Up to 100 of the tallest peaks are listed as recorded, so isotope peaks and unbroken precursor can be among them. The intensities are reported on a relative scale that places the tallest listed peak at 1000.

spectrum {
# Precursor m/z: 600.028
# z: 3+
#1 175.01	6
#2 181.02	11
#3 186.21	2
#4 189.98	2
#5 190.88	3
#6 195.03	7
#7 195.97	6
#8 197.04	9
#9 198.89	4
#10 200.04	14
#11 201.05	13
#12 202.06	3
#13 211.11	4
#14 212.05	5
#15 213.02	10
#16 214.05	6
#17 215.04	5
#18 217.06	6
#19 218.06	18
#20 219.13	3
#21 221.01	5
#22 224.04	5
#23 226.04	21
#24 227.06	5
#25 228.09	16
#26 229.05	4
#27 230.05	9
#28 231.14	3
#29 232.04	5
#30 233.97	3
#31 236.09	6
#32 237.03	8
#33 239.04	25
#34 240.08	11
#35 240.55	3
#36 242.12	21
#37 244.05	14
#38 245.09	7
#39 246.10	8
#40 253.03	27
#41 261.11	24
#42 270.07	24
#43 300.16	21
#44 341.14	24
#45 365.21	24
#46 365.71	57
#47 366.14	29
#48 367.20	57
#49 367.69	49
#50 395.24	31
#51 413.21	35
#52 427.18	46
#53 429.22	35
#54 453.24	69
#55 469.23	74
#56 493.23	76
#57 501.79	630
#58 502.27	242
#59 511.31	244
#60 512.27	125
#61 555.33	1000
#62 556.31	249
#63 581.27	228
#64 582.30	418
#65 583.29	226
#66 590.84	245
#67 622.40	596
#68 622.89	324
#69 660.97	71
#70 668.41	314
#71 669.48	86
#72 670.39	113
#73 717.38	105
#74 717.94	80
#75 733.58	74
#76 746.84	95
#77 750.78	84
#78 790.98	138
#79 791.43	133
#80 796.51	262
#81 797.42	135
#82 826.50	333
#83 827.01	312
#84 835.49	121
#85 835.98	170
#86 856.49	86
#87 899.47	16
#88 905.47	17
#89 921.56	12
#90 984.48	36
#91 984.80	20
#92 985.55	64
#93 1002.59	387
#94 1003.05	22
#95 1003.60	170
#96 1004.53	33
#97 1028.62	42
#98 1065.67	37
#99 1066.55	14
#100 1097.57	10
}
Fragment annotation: y3 (365.21) | y6 (733.58) | y6++ (367.20) | y8++ (453.24) | y9 (1002.59) | y9++ (501.79) | y11++ (622.40) | b5 (555.33) | b6 (668.41) | b7 (796.51) | b10 (1065.67) | b12++ (660.97) | b13++ (717.38) | b14++ (790.98) | b15++ (826.50) | y9-NH3 (985.55) | b5 isotope (556.31) | b6 isotope (669.48) | b7 isotope (797.42) | b10 isotope (1066.55)
Proposed peptide: VRALDLKPGDRVLFAK
Conf.: 0.99
Modifications: none; Elemental formula: C82H140N24O21; Calculated mass: 1797.0625 Da; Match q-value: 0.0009; Protein match: Co-chaperonin GroES (groES, A0A1E7YR33); Location: 54-69; Protein's organism: Acidithiobacillus caldus; Observed mass: 1797.062 Da; Order not fixed by the main ion series: V1-D5, G9-D10, R11-V12

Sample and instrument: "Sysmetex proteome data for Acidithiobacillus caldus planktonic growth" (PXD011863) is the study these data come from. In terms of species, the sample is from Acidithiobacillus caldus. Digested with trypsin. The measurements were made on LTQ Orbitrap Elite. Fragment tolerance: 0.5 m/z.